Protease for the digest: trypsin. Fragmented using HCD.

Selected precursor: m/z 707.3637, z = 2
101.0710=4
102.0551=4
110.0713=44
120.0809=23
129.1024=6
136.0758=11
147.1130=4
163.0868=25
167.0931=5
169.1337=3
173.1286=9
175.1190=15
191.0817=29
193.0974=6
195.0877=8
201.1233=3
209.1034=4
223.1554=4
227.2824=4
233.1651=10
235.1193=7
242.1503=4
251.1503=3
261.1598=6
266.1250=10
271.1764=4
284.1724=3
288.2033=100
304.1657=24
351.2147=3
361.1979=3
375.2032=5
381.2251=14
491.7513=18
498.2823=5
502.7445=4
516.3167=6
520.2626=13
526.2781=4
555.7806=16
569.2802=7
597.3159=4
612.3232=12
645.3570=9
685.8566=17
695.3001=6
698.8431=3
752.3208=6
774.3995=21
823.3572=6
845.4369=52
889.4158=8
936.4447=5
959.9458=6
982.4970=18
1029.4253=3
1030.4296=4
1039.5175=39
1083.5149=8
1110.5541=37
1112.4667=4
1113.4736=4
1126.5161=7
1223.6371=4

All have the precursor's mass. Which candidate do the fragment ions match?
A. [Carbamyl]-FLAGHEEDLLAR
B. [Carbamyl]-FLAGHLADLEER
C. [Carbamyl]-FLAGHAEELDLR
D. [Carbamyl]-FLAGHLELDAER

Answer: C

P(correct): 90%
Peak labels:
* 175.1190 = y1
* 288.2033 = y2
* 516.3167 = y4
* 645.3570 = y5
* 774.3995 = y6
* 845.4369 = y7
* 982.4970 = y8
* 491.7513 = y8^2+
* 1039.5175 = y9
* 520.2626 = y9^2+
* 1110.5541 = y10
* 555.7806 = y10^2+
* 1223.6371 = y11
* 612.3232 = y11^2+
* 191.0817 = b1
* 304.1657 = b2
* 375.2032 = b3
* 569.2802 = b5
* 1126.5161 = b10
* 271.1764 = y2-17
* 163.0868 = a1
* 698.8431 = precursor-17^2+
* 167.0931 = int. GH-28
* 195.0877 = int. GH
* 209.1034 = int. HA
* 242.1503 = int. LAG
* 266.1250 = int. AGH
* 102.0551 = imm(E)
* 110.0713 = imm(H)
* 120.0809 = imm(F)